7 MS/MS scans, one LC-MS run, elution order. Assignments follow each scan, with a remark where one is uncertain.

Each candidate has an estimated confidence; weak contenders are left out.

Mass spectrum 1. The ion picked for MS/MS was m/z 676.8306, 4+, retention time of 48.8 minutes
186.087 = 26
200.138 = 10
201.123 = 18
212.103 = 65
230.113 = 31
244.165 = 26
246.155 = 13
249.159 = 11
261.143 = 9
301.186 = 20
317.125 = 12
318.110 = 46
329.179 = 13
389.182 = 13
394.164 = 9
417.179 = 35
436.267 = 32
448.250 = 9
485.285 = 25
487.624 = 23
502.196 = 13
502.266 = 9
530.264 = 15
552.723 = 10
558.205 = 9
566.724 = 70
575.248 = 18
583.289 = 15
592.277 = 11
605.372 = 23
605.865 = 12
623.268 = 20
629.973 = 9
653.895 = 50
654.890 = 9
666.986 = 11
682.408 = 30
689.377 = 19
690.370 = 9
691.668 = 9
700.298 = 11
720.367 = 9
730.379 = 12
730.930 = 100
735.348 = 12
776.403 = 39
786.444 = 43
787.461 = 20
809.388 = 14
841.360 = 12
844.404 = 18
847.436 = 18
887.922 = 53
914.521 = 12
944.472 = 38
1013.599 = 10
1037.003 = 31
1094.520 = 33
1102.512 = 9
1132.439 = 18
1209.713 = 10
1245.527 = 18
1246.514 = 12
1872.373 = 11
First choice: ASAVTAMGQLSSQGLHAPTSPEHAEAR, probability 0.90
Error: -3.8 ppm
Assigned peaks:
186.087 = 26 ?
200.138 = 10 ?
201.123 = 18 ?
212.103 = 65 b3-H2O
230.113 = 31 b3
244.165 = 26 ?
246.155 = 13 y2
249.159 = 11 ?
261.143 = 9 ?
301.186 = 20 a4
317.125 = 12 int(MGQ)
318.110 = 46 ?
329.179 = 13 b4
389.182 = 13 y11^3+
394.164 = 9 ?
417.179 = 35 ?
436.267 = 32 ?
448.250 = 9 ?
485.285 = 25 ?
487.624 = 23 ?
502.196 = 13 ?
502.266 = 9 ?
530.264 = 15 ?
552.723 = 10 ?
558.205 = 9 ?
566.724 = 70 ?
575.248 = 18 ?
583.289 = 15 y5
592.277 = 11 y17^3+
605.372 = 23 ?
605.865 = 12 ?
623.268 = 20 ?
629.973 = 9 y18^3+
653.895 = 50 ?
654.890 = 9 ?
666.986 = 11 ?
682.408 = 30 ?
689.377 = 19 ?
690.370 = 9 ?
691.668 = 9 y20^3+
700.298 = 11 ?
720.367 = 9 ?
730.379 = 12 ?
730.930 = 100 ?
735.348 = 12 y21^3+
776.403 = 39 ?
786.444 = 43 ?
787.461 = 20 ?
809.388 = 14 y7
841.360 = 12 ?
844.404 = 18 y16^2+
847.436 = 18 ?
887.922 = 53 y17^2+
914.521 = 12 ?
944.472 = 38 y18^2+
1013.599 = 10 ?
1037.003 = 31 y20^2+
1094.520 = 33 y10
1102.512 = 9 y21^2+
1132.439 = 18 ?
1209.713 = 10 ?
1245.527 = 18 ?
1246.514 = 12 ?
1872.373 = 11 ?

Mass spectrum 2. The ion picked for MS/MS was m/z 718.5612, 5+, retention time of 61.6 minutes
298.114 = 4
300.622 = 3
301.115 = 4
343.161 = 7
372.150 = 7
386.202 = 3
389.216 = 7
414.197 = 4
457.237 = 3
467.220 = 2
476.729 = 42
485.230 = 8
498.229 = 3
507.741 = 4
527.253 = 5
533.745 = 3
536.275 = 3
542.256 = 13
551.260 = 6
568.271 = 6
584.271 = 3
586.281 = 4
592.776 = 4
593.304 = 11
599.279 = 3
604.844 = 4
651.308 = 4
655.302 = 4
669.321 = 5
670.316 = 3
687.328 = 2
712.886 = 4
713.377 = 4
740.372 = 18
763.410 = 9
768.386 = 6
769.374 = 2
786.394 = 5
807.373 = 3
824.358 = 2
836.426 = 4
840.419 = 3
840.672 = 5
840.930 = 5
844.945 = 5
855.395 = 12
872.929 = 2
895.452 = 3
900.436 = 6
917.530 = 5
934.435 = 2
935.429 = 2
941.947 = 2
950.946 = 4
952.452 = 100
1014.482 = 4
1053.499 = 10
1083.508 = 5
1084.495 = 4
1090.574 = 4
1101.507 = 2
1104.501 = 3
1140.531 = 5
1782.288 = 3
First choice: TEGEHSKEVIKPYDWTYTTDYKGTLLGESLK, probability 0.60
Assigned peaks:
298.114 = 4 ?
300.622 = 3 ?
301.115 = 4 ?
343.161 = 7 ?
372.150 = 7 ?
386.202 = 3 ?
389.216 = 7 ?
414.197 = 4 ?
457.237 = 3 ?
467.220 = 2 ?
476.729 = 42 ?
485.230 = 8 ?
498.229 = 3 ?
507.741 = 4 ?
527.253 = 5 ?
533.745 = 3 ?
536.275 = 3 ?
542.256 = 13 ?
551.260 = 6 ?
568.271 = 6 ?
584.271 = 3 ?
586.281 = 4 ?
592.776 = 4 ?
593.304 = 11 ?
599.279 = 3 ?
604.844 = 4 y11^2+
651.308 = 4 ?
655.302 = 4 ?
669.321 = 5 ?
670.316 = 3 ?
687.328 = 2 ?
712.886 = 4 y13^2+
713.377 = 4 ?
740.372 = 18 ?
763.410 = 9 y14^2+
768.386 = 6 ?
769.374 = 2 ?
786.394 = 5 ?
807.373 = 3 ?
824.358 = 2 ?
836.426 = 4 y15-NH3^2+
840.419 = 3 ?
840.672 = 5 ?
840.930 = 5 ?
844.945 = 5 y15^2+
855.395 = 12 ?
872.929 = 2 ?
895.452 = 3 y16^2+
900.436 = 6 b15^2+
917.530 = 5 y9
934.435 = 2 ?
935.429 = 2 ?
941.947 = 2 b16-H2O^2+
950.946 = 4 b16^2+
952.452 = 100 ?
1014.482 = 4 ?
1053.499 = 10 ?
1083.508 = 5 ?
1084.495 = 4 ?
1090.574 = 4 ?
1101.507 = 2 ?
1104.501 = 3 ?
1140.531 = 5 ?
1782.288 = 3 ?
Probably co-isolated: IGGDAATTVNNSTPDFGFGGQK/3 at m/z 718.68, with b4 343.161, y4 389.216, b5 414.197, b7 586.281, y6 593.304, b8 687.328, y7 740.372, b9 786.394, y8 855.395, y9 952.452, b11 1014.482, y10 1053.499, y11 1140.531

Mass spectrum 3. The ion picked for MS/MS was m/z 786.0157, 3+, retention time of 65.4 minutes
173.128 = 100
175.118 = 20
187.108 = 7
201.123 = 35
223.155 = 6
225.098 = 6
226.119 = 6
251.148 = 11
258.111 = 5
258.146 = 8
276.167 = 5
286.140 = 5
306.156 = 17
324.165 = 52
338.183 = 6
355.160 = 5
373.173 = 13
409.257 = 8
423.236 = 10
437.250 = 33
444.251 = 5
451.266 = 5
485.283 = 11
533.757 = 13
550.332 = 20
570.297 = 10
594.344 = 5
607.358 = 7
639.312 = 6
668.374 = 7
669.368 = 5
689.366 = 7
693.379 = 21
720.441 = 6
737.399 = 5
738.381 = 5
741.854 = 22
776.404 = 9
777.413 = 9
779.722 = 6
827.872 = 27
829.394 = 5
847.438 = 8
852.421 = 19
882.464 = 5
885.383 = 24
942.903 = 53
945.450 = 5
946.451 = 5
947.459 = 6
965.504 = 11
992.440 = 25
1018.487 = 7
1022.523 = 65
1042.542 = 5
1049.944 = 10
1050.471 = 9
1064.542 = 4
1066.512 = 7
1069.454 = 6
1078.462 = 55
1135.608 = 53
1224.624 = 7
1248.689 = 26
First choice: SLGDVDDGDTVTDFMAQERER, probability 0.90
Error: -1.4 ppm
Assigned peaks:
173.128 = 100 a2
175.118 = 20 y1
187.108 = 7 ?
201.123 = 35 b2
223.155 = 6 ?
225.098 = 6 ?
226.119 = 6 ?
251.148 = 11 ?
258.111 = 5 ?
258.146 = 8 b3
276.167 = 5 ?
286.140 = 5 int(LGD)
306.156 = 17 ?
324.165 = 52 ?
338.183 = 6 ?
355.160 = 5 b4-H2O
373.173 = 13 b4
409.257 = 8 ?
423.236 = 10 ?
437.250 = 33 ?
444.251 = 5 ?
451.266 = 5 ?
485.283 = 11 ?
533.757 = 13 y8^2+
550.332 = 20 ?
570.297 = 10 ?
594.344 = 5 ?
607.358 = 7 ?
639.312 = 6 ?
668.374 = 7 ?
669.368 = 5 ?
689.366 = 7 ?
693.379 = 21 ?
720.441 = 6 ?
737.399 = 5 ?
738.381 = 5 ?
741.854 = 22 y12^2+
776.404 = 9 ?
777.413 = 9 ?
779.722 = 6 ?
827.872 = 27 y14^2+
829.394 = 5 ?
847.438 = 8 ?
852.421 = 19 ?
882.464 = 5 ?
885.383 = 24 y15^2+
942.903 = 53 y16^2+
945.450 = 5 ?
946.451 = 5 ?
947.459 = 6 ?
965.504 = 11 ?
992.440 = 25 y17^2+
1018.487 = 7 ?
1022.523 = 65 ?
1042.542 = 5 ?
1049.944 = 10 y18^2+
1050.471 = 9 ?
1064.542 = 4 ?
1066.512 = 7 y8
1069.454 = 6 y19-H2O^2+
1078.462 = 55 y19^2+
1135.608 = 53 ?
1224.624 = 7 ?
1248.689 = 26 ?

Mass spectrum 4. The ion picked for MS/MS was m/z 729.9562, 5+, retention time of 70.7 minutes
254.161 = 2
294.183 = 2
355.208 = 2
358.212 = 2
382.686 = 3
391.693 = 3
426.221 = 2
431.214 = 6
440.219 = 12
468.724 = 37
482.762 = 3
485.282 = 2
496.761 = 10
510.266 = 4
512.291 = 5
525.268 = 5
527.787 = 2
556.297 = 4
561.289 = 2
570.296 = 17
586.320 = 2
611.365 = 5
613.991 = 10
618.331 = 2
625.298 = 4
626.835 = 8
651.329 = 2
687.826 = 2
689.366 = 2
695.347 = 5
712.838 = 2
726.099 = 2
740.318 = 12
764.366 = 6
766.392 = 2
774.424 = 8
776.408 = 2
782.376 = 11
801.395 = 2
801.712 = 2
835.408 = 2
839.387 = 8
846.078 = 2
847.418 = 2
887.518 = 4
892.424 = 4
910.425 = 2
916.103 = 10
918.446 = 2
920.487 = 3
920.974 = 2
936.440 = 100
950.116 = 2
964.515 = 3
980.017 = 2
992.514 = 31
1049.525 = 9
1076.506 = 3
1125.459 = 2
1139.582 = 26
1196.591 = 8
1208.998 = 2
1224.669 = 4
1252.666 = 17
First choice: ILIVDWDVHHGNGTQHM(ox)FEDDPSVLYVSLHR, probability 0.60
Assigned peaks:
254.161 = 2 ?
294.183 = 2 ?
355.208 = 2 ?
358.212 = 2 ?
382.686 = 3 ?
391.693 = 3 ?
426.221 = 2 ?
431.214 = 6 ?
440.219 = 12 ?
468.724 = 37 ?
482.762 = 3 ?
485.282 = 2 y8-NH3^2+
496.761 = 10 ?
510.266 = 4 ?
512.291 = 5 y4
525.268 = 5 ?
527.787 = 2 ?
556.297 = 4 ?
561.289 = 2 ?
570.296 = 17 ?
586.320 = 2 ?
611.365 = 5 y5
613.991 = 10 ?
618.331 = 2 ?
625.298 = 4 ?
626.835 = 8 ?
651.329 = 2 ?
687.826 = 2 ?
689.366 = 2 ?
695.347 = 5 ?
712.838 = 2 ?
726.099 = 2 ?
740.318 = 12 ?
764.366 = 6 ?
766.392 = 2 ?
774.424 = 8 y6
776.408 = 2 ?
782.376 = 11 ?
801.395 = 2 ?
801.712 = 2 ?
835.408 = 2 ?
839.387 = 8 ?
846.078 = 2 ?
847.418 = 2 ?
887.518 = 4 y7
892.424 = 4 ?
910.425 = 2 ?
916.103 = 10 ?
918.446 = 2 ?
920.487 = 3 ?
920.974 = 2 ?
936.440 = 100 ?
950.116 = 2 ?
964.515 = 3 ?
980.017 = 2 ?
992.514 = 31 ?
1049.525 = 9 ?
1076.506 = 3 ?
1125.459 = 2 ?
1139.582 = 26 ?
1196.591 = 8 ?
1208.998 = 2 ?
1224.669 = 4 ?
1252.666 = 17 ?

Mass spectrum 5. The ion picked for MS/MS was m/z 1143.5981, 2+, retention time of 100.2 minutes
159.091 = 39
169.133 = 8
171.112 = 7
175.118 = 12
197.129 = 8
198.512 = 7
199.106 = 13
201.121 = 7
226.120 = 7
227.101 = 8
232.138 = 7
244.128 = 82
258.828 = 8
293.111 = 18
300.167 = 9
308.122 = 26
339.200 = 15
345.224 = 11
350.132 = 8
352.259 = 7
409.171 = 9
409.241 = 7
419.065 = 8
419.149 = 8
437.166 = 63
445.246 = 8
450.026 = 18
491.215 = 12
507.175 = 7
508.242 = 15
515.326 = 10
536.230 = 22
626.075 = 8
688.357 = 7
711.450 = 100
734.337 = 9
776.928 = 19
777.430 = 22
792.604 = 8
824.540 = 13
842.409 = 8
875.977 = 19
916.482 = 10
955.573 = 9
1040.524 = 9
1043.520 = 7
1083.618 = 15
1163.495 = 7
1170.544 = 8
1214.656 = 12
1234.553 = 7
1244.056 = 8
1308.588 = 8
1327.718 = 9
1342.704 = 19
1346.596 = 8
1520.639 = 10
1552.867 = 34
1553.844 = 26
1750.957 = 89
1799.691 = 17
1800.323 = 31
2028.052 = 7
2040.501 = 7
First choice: SGYEVPTPIQMQMIPVGLLGR, probability 0.99
Error: -4.2 ppm
Assigned peaks:
159.091 = 39 ?
169.133 = 8 int(VP-CO)
171.112 = 7 int(GL)
175.118 = 12 y1
197.129 = 8 int(VP)
198.512 = 7 ?
199.106 = 13 int(PT)
201.121 = 7 ?
226.120 = 7 ?
227.101 = 8 ?
232.138 = 7 y2
244.128 = 82 ?
258.828 = 8 ?
293.111 = 18 int(YE)
300.167 = 9 ?
308.122 = 26 b3
339.200 = 15 int(PIQ)
345.224 = 11 y3
350.132 = 8 int(GYE)
352.259 = 7 ?
409.171 = 9 a4
409.241 = 7 int(PTPI)
419.065 = 8 ?
419.149 = 8 b4-H2O
437.166 = 63 b4
445.246 = 8 ?
450.026 = 18 ?
491.215 = 12 ?
507.175 = 7 ?
508.242 = 15 ?
515.326 = 10 y5
536.230 = 22 b5
626.075 = 8 ?
688.357 = 7 ?
711.450 = 100 y7
734.337 = 9 b7
776.928 = 19 y14^2+
777.430 = 22 y14^2+ M+1
792.604 = 8 ?
824.540 = 13 y8
842.409 = 8 ?
875.977 = 19 y16^2+
916.482 = 10 ?
955.573 = 9 y9
1040.524 = 9 ?
1043.520 = 7 ?
1083.618 = 15 y10
1163.495 = 7 ?
1170.544 = 8 ?
1214.656 = 12 y11
1234.553 = 7 ?
1244.056 = 8 ?
1308.588 = 8 ?
1327.718 = 9 ?
1342.704 = 19 y12
1346.596 = 8 ?
1520.639 = 10 ?
1552.867 = 34 y14
1553.844 = 26 ?
1750.957 = 89 y16
1799.691 = 17 ?
1800.323 = 31 ?
2028.052 = 7 ?
2040.501 = 7 ?

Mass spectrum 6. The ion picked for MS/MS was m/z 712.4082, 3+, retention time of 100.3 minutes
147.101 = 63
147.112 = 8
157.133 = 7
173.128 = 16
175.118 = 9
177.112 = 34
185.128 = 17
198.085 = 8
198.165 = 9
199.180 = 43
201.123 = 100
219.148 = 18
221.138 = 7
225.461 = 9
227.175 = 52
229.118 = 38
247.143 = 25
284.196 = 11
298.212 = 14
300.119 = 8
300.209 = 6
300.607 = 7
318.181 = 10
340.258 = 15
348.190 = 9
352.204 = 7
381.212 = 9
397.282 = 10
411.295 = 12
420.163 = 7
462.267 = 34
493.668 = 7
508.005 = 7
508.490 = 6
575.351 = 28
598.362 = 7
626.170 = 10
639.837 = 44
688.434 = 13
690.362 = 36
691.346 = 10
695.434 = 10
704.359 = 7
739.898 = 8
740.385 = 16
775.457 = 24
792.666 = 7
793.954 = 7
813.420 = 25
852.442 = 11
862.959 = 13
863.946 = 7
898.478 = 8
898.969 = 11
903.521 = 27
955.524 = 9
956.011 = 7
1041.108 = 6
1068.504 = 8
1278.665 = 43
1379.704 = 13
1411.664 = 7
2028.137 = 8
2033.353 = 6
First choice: LLLAVFVTPLTDLRSDFSK, probability 0.99
Error: -0.5 ppm
Assigned peaks:
147.101 = 63 ?
147.112 = 8 y1
157.133 = 7 ?
173.128 = 16 ?
175.118 = 9 ?
177.112 = 34 ?
185.128 = 17 ?
198.085 = 8 ?
198.165 = 9 ?
199.180 = 43 a2
201.123 = 100 ?
219.148 = 18 ?
221.138 = 7 ?
225.461 = 9 ?
227.175 = 52 b2
229.118 = 38 ?
247.143 = 25 ?
284.196 = 11 int(LAV)
298.212 = 14 int(LLA)
300.119 = 8 ?
300.209 = 6 ?
300.607 = 7 ?
318.181 = 10 int(AVF)
340.258 = 15 b3
348.190 = 9 int(FVT)
352.204 = 7 ?
381.212 = 9 y3
397.282 = 10 int(LLAV)
411.295 = 12 b4
420.163 = 7 ?
462.267 = 34 ?
493.668 = 7 ?
508.005 = 7 ?
508.490 = 6 ?
575.351 = 28 ?
598.362 = 7 ?
626.170 = 10 ?
639.837 = 44 y11^2+
688.434 = 13 ?
690.362 = 36 y12^2+
691.346 = 10 ?
695.434 = 10 ?
704.359 = 7 ?
739.898 = 8 y13^2+
740.385 = 16 ?
775.457 = 24 ?
792.666 = 7 ?
793.954 = 7 ?
813.420 = 25 y14^2+
852.442 = 11 ?
862.959 = 13 y15^2+
863.946 = 7 ?
898.478 = 8 y16^2+
898.969 = 11 ?
903.521 = 27 ?
955.524 = 9 ?
956.011 = 7 ?
1041.108 = 6 ?
1068.504 = 8 ?
1278.665 = 43 y11
1379.704 = 13 y12
1411.664 = 7 ?
2028.137 = 8 ?
2033.353 = 6 ?

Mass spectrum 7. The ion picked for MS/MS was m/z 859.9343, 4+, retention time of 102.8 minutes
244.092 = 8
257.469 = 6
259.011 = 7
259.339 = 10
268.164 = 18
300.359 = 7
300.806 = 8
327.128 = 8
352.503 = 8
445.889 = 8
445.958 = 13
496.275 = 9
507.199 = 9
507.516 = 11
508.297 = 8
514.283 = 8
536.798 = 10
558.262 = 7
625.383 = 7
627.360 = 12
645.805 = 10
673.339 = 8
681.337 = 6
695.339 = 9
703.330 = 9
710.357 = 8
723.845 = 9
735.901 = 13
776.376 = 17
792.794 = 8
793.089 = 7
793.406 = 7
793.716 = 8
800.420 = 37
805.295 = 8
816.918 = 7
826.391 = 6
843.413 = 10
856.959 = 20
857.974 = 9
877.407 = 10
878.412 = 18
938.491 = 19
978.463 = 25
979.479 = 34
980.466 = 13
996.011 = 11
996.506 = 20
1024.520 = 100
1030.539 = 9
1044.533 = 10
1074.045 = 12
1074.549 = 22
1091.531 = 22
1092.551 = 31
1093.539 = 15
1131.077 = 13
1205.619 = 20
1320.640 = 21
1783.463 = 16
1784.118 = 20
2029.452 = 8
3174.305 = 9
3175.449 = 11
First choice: APNDFKLQDFNVGDYIEAVLDRNLAENISR, probability 0.90
Error: +0.6 ppm
Assigned peaks:
244.092 = 8 ?
257.469 = 6 ?
259.011 = 7 ?
259.339 = 10 ?
268.164 = 18 ?
300.359 = 7 ?
300.806 = 8 ?
327.128 = 8 int(PND)
352.503 = 8 ?
445.889 = 8 ?
445.958 = 13 ?
496.275 = 9 ?
507.199 = 9 ?
507.516 = 11 ?
508.297 = 8 ?
514.283 = 8 ?
536.798 = 10 y9^2+
558.262 = 7 ?
625.383 = 7 ?
627.360 = 12 ?
645.805 = 10 b11^2+
673.339 = 8 b6
681.337 = 6 ?
695.339 = 9 b12^2+
703.330 = 9 ?
710.357 = 8 ?
723.845 = 9 b13^2+
735.901 = 13 y13^2+
776.376 = 17 ?
792.794 = 8 ?
793.089 = 7 ?
793.406 = 7 ?
793.716 = 8 ?
800.420 = 37 y14^2+
805.295 = 8 ?
816.918 = 7 ?
826.391 = 6 ?
843.413 = 10 ?
856.959 = 20 y15^2+
857.974 = 9 ?
877.407 = 10 ?
878.412 = 18 ?
938.491 = 19 y16^2+
978.463 = 25 ?
979.479 = 34 ?
980.466 = 13 ?
996.011 = 11 y17^2+
996.506 = 20 y17^2+ M+1
1024.520 = 100 y18^2+
1030.539 = 9 ?
1044.533 = 10 ?
1074.045 = 12 y19^2+
1074.549 = 22 y19^2+ M+1
1091.531 = 22 ?
1092.551 = 31 ?
1093.539 = 15 ?
1131.077 = 13 y20^2+
1205.619 = 20 ?
1320.640 = 21 ?
1783.463 = 16 ?
1784.118 = 20 ?
2029.452 = 8 ?
3174.305 = 9 ?
3175.449 = 11 ?

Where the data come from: Taxonomy: Homo sapiens. The study asks which proteins interact with the previously uncharacterised protein CYYR1. HEK293 cells were transfected with GFP-CYYR1 or GFP alone, and lysates were purified on GFP-Trap resin and compared by label-free quantitative proteomics, with five biological replicates per condition. Sample details: strain: HEK293; material: cell lysate; extract: GFP-Trap affinity pull-down. The sample was digested using trypsin. Instrument: Q Exactive HF-X; fragmentation: HCD.